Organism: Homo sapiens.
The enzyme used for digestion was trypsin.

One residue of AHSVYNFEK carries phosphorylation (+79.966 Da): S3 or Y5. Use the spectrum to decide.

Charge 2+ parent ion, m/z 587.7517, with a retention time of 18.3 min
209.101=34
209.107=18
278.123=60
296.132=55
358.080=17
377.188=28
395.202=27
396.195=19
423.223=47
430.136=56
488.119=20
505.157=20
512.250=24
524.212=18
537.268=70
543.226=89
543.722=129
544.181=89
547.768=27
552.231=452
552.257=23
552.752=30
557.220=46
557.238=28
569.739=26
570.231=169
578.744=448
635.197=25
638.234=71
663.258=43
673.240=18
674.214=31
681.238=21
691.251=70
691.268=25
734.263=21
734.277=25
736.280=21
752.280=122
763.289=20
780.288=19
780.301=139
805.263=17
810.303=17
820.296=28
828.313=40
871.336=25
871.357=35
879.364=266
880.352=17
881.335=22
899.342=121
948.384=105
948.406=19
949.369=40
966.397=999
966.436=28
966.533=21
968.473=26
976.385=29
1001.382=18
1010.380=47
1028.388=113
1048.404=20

For b3 at 296.132, y5 at 780.301 and y6 at 879.364, Y5 gives a match and placement on S3 gives none. The modification resides on Y5; written in full, AHSVY[Phospho]NFEK.

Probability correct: 99%
Peaks accounted for: 209.10 = b2, 278.12 = b3-H2O, 296.13 = b3, 358.08 = int Y[Phospho]N, 377.19 = b4-H2O, 395.20 = b4, 423.22 = y3, 430.14 = int SVY[Phospho], 537.27 = y4, 543.23 = y8-H2O++, 543.72 = y8-NH3++, 544.18 = int SVY[Phospho]N, 552.23 = y8++, 578.74 = prec-H2O++, 638.23 = b5, 734.26 = b6-H2O, 752.28 = b6, 780.30 = y5, 879.36 = y6, 881.34 = b7-H2O, 899.34 = b7, 948.38 = y7-H2O, 949.37 = y7-NH3, 966.40 = y7, 1010.38 = b8-H2O, 1028.39 = b8